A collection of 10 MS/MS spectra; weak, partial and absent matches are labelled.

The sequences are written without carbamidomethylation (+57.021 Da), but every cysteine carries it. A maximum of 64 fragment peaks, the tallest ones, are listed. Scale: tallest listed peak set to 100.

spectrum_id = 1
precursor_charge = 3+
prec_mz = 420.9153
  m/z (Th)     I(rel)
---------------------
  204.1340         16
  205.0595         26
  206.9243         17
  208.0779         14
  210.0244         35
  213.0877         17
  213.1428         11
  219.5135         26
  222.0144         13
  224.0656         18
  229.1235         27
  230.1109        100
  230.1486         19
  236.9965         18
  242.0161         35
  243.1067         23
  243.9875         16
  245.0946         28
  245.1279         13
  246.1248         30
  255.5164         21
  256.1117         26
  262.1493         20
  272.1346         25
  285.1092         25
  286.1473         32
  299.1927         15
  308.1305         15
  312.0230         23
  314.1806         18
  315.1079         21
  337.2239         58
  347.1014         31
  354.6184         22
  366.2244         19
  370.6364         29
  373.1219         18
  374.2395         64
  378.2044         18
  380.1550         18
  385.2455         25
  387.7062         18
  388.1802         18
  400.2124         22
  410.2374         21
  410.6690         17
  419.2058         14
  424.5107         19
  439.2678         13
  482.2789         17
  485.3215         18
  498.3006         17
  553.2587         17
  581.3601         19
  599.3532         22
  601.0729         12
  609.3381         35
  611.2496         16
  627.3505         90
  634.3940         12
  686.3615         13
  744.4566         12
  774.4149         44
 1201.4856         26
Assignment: DRILEFIAVGK - almost certain
Modifications: none
Identified fragments: y2 (204.1340), b2 (272.1346), b5++ (314.1806), y4 (374.2395), b6++ (387.7062), b4 (498.3006), a5 (599.3532), b5-H2O (609.3381), b5 (627.3505), y6 (634.3940), b6 (774.4149)

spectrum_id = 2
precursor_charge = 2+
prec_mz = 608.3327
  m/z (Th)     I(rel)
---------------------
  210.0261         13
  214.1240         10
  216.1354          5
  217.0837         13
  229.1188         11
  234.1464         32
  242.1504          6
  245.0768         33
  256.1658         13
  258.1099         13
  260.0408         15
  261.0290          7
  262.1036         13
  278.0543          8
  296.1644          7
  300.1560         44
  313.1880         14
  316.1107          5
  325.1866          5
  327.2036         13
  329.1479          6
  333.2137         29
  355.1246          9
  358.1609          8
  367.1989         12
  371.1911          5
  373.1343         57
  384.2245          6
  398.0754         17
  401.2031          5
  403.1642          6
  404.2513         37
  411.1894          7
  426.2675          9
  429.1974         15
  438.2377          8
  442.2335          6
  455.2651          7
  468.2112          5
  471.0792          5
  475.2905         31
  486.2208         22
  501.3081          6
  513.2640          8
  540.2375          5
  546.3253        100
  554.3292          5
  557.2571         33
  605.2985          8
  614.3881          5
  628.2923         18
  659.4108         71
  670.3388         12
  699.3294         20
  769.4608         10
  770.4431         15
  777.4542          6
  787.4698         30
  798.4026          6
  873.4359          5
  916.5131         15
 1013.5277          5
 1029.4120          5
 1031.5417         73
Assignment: AIDEQIAAAVSK - almost certain
Modifications: none
Identified fragments: y2-H2O (216.1354), DE-CO internal (217.0837), ID internal (229.1188), y2 (234.1464), QI internal (242.1504), DE internal (245.0768), IAA internal (256.1658), EQ internal (258.1099), b3 (300.1560), QIA internal (313.1880), IAAA internal (327.2036), y3 (333.2137), DEQ-H2O internal (355.1246), IDE internal (358.1609), EQI internal (371.1911), DEQ internal (373.1343), QIAA internal (384.2245), a4 (401.2031), y4 (404.2513), b4-H2O (411.1894), b4 (429.1974), EQIA internal (442.2335), y5 (475.2905), IDEQ internal (486.2208), y6 (546.3253), b5 (557.2571), y7 (659.4108), b6 (670.3388), y8-H2O (769.4608), y8-NH3 (770.4431), y8 (787.4698), y9 (916.5131), y10-H2O (1013.5277), y10 (1031.5417)

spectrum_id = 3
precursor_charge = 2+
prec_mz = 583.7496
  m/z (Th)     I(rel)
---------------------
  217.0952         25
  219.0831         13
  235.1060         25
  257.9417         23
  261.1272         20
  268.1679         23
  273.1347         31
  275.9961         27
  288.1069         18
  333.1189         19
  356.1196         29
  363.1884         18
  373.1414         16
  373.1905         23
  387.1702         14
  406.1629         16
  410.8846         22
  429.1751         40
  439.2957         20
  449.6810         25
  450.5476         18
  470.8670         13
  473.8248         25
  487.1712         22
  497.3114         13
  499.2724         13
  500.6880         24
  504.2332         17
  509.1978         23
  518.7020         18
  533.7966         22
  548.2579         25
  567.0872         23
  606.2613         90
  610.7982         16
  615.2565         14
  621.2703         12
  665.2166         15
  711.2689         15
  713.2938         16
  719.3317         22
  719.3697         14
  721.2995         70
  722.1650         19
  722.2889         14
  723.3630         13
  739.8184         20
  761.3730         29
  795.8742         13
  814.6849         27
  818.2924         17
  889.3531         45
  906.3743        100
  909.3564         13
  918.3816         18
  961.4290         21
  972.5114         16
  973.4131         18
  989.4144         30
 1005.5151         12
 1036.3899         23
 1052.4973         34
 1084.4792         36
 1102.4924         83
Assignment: IM(+15.99)ANDGCVDR - highly likely
Modifications: oxidation on M2
Identified fragments: b2 (261.1272), b3-CH4SO (268.1679), b4-NH3 (429.1751), y9-NH3++ (518.7020), y5 (606.2613), y6 (721.2995), y8-NH3 (889.3531), y8 (906.3743), y9-CH4SO (989.4144), y9-NH3 (1036.3899)

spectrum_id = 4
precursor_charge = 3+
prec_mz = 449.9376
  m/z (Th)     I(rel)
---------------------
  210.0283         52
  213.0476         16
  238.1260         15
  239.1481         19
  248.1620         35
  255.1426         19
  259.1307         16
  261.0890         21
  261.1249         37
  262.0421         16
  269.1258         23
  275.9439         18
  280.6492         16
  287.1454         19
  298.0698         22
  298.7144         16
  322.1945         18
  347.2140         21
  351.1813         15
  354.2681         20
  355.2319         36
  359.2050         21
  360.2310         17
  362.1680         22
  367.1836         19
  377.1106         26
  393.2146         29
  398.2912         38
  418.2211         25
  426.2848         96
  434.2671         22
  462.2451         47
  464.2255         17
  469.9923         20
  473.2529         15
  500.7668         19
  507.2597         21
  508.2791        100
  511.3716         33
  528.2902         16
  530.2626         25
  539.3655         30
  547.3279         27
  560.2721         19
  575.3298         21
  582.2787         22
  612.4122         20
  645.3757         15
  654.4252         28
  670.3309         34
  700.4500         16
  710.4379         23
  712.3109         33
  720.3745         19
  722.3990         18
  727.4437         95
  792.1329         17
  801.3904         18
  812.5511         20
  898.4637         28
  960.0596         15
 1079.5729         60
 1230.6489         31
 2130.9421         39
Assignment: VRVALTSIPYTK - highly likely
Modifications: none
Identified fragments: b2-NH3 (239.1481), y2 (248.1620), y3-H2O (393.2146), a4 (398.2912), b4 (426.2848), y4 (508.2791), a5 (511.3716), b5 (539.3655), b7 (727.4437)

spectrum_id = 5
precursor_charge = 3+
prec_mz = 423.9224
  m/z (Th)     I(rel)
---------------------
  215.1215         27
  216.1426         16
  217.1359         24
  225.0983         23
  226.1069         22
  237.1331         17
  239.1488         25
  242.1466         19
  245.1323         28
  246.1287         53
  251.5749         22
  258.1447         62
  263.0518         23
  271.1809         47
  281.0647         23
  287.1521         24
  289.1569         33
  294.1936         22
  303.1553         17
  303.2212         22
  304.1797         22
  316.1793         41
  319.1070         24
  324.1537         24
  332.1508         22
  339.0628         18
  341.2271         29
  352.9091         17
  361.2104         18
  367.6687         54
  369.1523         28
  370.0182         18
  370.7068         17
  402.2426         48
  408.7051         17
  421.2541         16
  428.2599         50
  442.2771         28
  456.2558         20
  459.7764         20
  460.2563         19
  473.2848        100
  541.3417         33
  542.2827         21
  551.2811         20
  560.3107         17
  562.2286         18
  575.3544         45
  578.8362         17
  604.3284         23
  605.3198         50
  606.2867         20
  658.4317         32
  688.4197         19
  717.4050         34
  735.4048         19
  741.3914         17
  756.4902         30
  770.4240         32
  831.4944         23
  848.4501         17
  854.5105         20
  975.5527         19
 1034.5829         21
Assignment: IAREVAELLQK - about even
Identified fragments: y2-NH3 (258.1447), b3 (341.2271), y8-H2O++ (456.2558), y10++ (578.8362)

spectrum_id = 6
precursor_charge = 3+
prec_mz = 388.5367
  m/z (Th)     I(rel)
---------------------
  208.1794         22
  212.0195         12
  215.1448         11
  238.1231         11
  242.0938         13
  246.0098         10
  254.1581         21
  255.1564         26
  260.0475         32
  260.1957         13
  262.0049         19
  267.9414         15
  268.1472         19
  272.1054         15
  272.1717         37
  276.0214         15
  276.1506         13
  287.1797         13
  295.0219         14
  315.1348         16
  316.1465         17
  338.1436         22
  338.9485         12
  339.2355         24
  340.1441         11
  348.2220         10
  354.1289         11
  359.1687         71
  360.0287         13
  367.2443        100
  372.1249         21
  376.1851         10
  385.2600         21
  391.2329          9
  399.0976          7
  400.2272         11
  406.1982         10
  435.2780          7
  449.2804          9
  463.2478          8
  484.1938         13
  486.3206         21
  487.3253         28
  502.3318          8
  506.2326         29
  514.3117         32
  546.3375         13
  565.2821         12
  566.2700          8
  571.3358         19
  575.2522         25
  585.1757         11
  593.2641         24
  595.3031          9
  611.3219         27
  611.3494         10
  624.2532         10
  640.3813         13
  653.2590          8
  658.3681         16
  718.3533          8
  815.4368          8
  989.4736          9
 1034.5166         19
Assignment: RSDFSWLPR - almost certain
Modifications: none
Identified fragments: y2 (272.1717), b3 (359.1687), y3-H2O (367.2443), y3 (385.2600), b4 (506.2326), y4 (571.3358), b5-H2O (575.2522), b5 (593.2641), y5 (658.3681), b8 (989.4736)

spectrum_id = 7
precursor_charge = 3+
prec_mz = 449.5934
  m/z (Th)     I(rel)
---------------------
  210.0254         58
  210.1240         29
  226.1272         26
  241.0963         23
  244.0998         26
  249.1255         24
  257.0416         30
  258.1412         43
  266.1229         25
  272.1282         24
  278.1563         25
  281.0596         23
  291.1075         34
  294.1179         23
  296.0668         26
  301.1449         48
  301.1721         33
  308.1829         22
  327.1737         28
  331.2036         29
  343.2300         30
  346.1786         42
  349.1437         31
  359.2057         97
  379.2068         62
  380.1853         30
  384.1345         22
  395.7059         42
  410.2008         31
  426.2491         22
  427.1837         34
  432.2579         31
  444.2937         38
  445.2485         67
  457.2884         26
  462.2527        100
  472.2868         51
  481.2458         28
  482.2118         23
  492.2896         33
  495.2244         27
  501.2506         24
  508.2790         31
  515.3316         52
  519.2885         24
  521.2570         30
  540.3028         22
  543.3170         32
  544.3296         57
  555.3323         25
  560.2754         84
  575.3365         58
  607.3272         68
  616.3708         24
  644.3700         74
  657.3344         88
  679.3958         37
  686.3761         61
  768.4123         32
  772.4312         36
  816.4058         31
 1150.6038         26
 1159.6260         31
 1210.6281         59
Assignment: RTTLATQLSVEK - almost certain
Modifications: none
Identified fragments: y2-H2O (258.1412), a3 (331.2036), b3 (359.2057), a4 (444.2937), y4 (462.2527), b4 (472.2868), a5 (515.3316), b5 (543.3170), y5 (575.3365), a6 (616.3708), b6 (644.3700), y6-NH3 (686.3761), b7 (772.4312)

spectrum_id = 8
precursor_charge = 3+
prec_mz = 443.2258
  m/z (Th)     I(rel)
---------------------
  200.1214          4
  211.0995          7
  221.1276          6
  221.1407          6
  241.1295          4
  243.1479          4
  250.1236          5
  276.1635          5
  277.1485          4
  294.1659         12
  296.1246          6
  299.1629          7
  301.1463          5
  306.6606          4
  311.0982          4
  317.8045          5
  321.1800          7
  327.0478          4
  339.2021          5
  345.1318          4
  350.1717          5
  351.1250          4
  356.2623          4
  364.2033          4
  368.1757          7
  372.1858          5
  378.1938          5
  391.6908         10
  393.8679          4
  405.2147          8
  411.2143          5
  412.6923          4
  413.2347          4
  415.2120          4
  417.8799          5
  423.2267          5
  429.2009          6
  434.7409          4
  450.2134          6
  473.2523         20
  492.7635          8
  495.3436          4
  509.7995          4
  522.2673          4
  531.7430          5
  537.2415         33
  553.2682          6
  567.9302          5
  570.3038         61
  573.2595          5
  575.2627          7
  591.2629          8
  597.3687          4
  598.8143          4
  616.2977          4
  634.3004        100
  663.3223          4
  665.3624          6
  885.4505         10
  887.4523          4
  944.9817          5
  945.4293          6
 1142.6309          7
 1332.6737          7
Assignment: NTGAVGYNKEFK - highly likely
Modifications: none
Identified fragments: y4++ (276.1635), y3-H2O (405.2147), y3 (423.2267), y8++ (492.7635), b7 (663.3223), y5 (665.3624), y7 (885.4505), b9-H2O (887.4523)

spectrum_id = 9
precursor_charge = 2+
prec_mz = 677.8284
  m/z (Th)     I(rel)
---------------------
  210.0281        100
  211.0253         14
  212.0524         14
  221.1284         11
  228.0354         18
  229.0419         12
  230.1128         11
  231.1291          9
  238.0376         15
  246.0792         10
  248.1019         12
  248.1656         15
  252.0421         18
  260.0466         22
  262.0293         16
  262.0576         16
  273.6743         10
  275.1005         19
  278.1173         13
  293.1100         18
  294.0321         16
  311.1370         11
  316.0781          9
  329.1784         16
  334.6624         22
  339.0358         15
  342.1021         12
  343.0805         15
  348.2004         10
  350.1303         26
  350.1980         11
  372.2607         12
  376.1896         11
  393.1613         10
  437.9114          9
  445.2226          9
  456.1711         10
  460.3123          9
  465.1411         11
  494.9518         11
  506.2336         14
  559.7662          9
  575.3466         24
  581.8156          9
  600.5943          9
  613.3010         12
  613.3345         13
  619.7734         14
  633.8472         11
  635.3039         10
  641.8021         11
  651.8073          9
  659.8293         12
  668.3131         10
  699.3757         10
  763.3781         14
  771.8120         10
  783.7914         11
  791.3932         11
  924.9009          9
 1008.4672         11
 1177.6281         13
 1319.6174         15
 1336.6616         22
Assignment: (+42.01)-SYGGSASQDIVTK - highly likely
Modifications: acetylation on the N-terminus
Identified fragments: y2-NH3 (231.1291), b2-H2O (275.1005), b2 (293.1100), b3 (350.1303), y4 (460.3123), y5 (575.3466), y12++ (613.3010)

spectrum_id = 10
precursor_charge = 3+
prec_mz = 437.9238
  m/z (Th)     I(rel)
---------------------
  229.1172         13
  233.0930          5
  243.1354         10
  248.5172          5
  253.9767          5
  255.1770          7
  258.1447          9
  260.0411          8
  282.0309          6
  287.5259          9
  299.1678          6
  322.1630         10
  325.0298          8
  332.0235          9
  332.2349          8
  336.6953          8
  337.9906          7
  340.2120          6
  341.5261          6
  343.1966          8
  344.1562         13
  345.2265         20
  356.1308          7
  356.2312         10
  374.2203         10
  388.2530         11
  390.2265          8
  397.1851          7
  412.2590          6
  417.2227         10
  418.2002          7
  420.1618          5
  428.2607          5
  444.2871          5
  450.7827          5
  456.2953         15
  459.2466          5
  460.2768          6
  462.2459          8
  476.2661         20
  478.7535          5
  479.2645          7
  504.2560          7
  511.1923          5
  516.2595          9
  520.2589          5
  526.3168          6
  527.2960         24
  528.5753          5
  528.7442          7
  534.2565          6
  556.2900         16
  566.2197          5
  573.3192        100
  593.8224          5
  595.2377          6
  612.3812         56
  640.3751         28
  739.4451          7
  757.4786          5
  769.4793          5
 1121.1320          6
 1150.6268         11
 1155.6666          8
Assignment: GVVRDIVPMGIR - almost certain
Modifications: none
Identified fragments: y6++ (336.6953), y3 (345.2265), b4 (412.2590), y4-NH3 (459.2466), y4 (476.2661), b5 (527.2960), y5-NH3 (556.2900), y5 (573.3192), a6 (612.3812), b6 (640.3751), b7 (739.4451), y10 (1155.6666)

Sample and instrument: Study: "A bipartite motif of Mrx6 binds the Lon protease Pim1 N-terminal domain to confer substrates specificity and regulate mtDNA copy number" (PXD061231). Species sampled: Saccharomyces cerevisiae. Protease for the digest: trypsin. MS/MS acquired on impact II. Charge deconvolution was applied to those fragments whose charge was readable.